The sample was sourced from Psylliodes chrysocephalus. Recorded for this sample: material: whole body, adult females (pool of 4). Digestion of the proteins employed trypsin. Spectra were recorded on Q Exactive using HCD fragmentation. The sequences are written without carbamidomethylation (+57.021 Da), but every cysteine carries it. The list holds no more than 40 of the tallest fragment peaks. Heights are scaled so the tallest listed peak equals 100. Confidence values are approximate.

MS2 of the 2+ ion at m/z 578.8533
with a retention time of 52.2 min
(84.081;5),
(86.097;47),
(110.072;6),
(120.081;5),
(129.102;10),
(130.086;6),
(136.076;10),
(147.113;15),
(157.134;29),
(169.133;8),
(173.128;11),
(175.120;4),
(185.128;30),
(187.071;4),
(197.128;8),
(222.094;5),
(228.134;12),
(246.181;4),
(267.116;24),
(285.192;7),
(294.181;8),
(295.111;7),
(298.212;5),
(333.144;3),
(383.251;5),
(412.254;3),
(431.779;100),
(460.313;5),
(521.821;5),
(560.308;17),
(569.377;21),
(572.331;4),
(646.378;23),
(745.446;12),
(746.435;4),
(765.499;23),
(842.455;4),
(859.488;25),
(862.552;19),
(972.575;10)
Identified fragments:
147.11  y1 +K
460.31  y4 +SLI
646.38  y6 +GE
745.45  y7 +V
859.49  y8 +N
972.58  y9 +I
185.13  b2 +AL
298.21  b3 +I
412.25  b4 +N
129.10  y1-H2O
130.09  y1-NH3
572.33  y5-NH3
842.46  y8-NH3
157.13  a2
84.08  imm(K-NH3)
86.10  imm(L/I)
Suggested sequence: ALINVGESLIK (0.99)
Modifications: none; Chemical formula: C52H93N13O16; Precursor error: +4.9 ppm; Intensity explained: 42%; Bond coverage: 6 of 10; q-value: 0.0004; Protein: Uncharacterized protein (PSYICH_LOCUS15502, A0A9P0DDX2); Residues: 153-163; Precursor neutral mass: 1155.692 Da